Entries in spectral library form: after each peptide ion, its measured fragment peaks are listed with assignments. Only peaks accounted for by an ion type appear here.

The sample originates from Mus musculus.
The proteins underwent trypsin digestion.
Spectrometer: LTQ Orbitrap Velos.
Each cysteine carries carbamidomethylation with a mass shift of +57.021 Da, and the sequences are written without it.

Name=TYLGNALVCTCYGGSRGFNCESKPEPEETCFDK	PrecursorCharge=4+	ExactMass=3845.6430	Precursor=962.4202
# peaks
129.103[15] (y1-H2O)
133.043[5] (imm. C(cam))
136.076[7] (imm. Y)
147.113[8] (y1)
172.072[4] (GN internal)
216.136[4] (SK internal)
227.103[4] (PE internal)
237.124[100] (a2)
243.109[16] (GNA internal)
260.107[5] (VC internal)
262.085[4] (CT internal)
262.141[7] (y2)
265.119[58] (b2)
285.157[9] (LGN internal)
299.173[8] (NAL internal)
356.194[17] (LGNA internal)
378.205[8] (b3)
409.205[4] (y3)
513.215[3] (y8++)
532.242[10] (b5-NH3)
569.238[4] (y4)
602.285[4] (b6-H2O)
603.282[9] (b6-NH3)
620.306[7] (b6)
626.263[6] (y10++)
670.293[8] (y5)
690.315[4] (y11++)
716.366[3] (b7-NH3)
733.826[4] (y12++)
799.329[4] (y6)
952.401[4] (y24+++)
1000.393[6] (y16-NH3++)
1005.738[22] (y25+++)
1025.427[25] (y8)
1038.763[19] (y26+++)
1076.453[16] (y27+++)
1100.156[5] (y28+++)
1157.174[9] (y30+++)
1194.853[5] (y31+++)
1195.837[10] (b31+++)
1216.007[6] (y21++)
1234.540[3] (b22++)
1251.521[54] (y10)
1297.531[4] (y22++)
1377.570[6] (y23++)
1428.085[8] (y24++)
1499.585[5] (y25-NH3++)
1508.114[16] (y25++)
1557.649[13] (y26++)
1605.673[4] (y27-NH3++)
//
ID confidence: very strong